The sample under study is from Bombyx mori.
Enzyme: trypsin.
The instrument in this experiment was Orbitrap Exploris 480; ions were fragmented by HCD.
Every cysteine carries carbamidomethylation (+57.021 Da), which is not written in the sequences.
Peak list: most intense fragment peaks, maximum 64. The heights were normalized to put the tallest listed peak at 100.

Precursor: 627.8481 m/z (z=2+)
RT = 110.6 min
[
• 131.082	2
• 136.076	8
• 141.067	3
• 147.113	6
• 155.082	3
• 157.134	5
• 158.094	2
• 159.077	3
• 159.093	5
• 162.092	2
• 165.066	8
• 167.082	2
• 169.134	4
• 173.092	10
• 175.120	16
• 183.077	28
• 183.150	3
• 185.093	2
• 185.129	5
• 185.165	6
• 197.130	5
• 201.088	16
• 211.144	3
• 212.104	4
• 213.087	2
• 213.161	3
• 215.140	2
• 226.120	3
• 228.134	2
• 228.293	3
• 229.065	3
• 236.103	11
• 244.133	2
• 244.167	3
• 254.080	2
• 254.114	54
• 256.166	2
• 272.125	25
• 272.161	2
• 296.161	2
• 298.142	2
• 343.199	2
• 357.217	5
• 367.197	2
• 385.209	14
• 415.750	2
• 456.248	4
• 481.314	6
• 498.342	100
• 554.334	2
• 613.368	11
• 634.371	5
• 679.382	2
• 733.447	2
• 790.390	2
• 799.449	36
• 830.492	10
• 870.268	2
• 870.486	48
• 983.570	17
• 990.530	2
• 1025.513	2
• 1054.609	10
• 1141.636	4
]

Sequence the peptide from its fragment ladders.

Converting the precursor at m/z 627.8481 (2+) to neutral mass gives 1253.682 Da.

y series, C-terminal residue first, counted from water plus a proton (19.018):
y1 175.120: +156.102 = R
y 498.342: +323.222 = a stretch of undetermined residues
y 613.368: +115.026 = D
y 799.449: +186.081 = W
y 870.486: +71.037 = A
y 983.570: +113.084 = L/I
y 1054.609: +71.039 = A
y 1141.636: +87.027 = S
What remains between the final y ion and the whole peptide (MH+)? 113.05 = A with the terminal +42.01

Take a proton (1.007) as the start and read the b series from the N-terminus:
b2 201.088: +200.081 = a gap that may be A + E (this step gives no order)
b3 272.125: +71.037 = A
b4 385.209: +113.084 = L/I
b5 456.248: +71.039 = A

Sequence with mass gaps: [+42.0106]-ASALAWD(323.222 Da)R. L = Leu or Ile.

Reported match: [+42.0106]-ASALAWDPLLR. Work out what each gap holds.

PLL accounts for the 323.222 gap (calc. 323.221).
Peptide mass: 1253.677 Da (calculated).

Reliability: 0.85
Assigned peaks:
131.082  internal SA-CO
141.067  internal SA-H2O
157.134  internal AL-CO
158.094  y(1)-NH3
159.077  internal SA
159.093  imm W
173.092  a(2)
175.120  y(1)
183.077  b(2)-H2O
183.150  internal PL-CO
185.093  internal DP-CO
185.129  internal AL
201.088  b(2)
211.144  internal PL
213.087  internal DP
244.133  a(3)
254.114  b(3)-H2O
256.166  internal ALA
272.125  b(3)
272.161  internal SAL
343.199  internal SALA
357.217  a(4)
367.197  b(4)-H2O
385.209  b(4)
456.248  b(5)
481.314  y(4)-NH3
498.342  y(4)
613.368  y(5)
799.449  y(6)
870.486  y(7)
983.570  y(8)
1054.609  y(9)
1141.636  y(10)